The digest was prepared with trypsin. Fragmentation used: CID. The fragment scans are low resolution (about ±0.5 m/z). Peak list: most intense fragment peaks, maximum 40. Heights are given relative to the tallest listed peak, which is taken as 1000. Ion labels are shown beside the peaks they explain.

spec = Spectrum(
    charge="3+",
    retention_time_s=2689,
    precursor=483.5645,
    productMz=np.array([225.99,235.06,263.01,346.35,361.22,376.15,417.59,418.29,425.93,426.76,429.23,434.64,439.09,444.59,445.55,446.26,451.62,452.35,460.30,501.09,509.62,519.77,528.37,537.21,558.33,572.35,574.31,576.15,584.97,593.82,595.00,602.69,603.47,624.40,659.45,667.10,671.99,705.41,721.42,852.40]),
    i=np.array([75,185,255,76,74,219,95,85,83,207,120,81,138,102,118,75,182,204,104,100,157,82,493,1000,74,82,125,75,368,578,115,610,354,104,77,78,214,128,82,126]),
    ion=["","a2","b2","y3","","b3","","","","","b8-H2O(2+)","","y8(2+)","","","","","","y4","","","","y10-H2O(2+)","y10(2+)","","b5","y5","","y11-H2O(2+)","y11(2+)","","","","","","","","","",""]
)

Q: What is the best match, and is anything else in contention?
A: DFLPVDTSNNNGR - 0.99